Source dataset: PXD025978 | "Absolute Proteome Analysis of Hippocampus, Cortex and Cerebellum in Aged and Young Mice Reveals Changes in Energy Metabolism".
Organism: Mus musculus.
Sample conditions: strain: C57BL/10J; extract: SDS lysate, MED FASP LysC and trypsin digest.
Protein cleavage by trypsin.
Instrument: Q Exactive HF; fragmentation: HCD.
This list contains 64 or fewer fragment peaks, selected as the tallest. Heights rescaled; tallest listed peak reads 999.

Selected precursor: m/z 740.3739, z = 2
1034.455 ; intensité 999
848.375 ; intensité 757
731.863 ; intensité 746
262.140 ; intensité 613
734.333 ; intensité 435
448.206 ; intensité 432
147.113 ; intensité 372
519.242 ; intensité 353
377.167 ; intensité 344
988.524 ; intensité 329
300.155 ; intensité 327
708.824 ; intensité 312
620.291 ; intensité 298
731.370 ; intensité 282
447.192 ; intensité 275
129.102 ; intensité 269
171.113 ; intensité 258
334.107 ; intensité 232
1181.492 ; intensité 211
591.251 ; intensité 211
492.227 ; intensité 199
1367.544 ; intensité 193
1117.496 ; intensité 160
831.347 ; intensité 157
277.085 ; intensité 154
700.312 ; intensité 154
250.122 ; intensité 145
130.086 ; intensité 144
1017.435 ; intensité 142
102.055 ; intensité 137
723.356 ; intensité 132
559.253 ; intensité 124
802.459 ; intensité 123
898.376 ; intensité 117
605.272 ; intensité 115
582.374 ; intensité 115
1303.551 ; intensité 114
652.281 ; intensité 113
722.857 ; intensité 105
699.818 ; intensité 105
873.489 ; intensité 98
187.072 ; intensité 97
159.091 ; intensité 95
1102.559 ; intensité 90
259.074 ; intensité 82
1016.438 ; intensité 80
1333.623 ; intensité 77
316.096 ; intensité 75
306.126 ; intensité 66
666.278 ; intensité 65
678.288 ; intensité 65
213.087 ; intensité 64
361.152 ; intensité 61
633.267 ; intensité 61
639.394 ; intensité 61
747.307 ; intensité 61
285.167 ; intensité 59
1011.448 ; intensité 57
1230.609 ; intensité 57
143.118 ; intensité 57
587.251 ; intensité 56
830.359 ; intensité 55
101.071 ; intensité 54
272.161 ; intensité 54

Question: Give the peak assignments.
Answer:
- precursor-NH3²⁺, 731.863
- y1, 147.113
- b9, 988.524
- precursor-H2O²⁺, 731.370
- y1-H2O, 129.102
- y4, 492.227
- y2, 250.122
- y1-NH3, 130.086
- b7, 802.459
- y8, 898.376
- b5, 582.374
- b8, 873.489
- b10, 1102.559
- b12, 1333.623
- y6, 678.288
- y3-NH3, 361.152
- b6, 639.394
- b2, 285.167
- y9, 1011.448
- b11, 1230.609
- a1, 101.071

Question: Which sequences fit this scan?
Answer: QRALLGYADNQCK
ID confidence: 99%
Another precursor seems to contribute: LGEM[+15.9949]WNNTAADDK, 2+, precursor 740.82. Ions: b2 171.113, y2 262.140, b3 300.155, y3 377.167, b4 447.192, y4 448.206, y5 519.242, y6 620.291, b5 633.267, y7 734.333, y8 848.375, y9 1034.455, y10 1181.492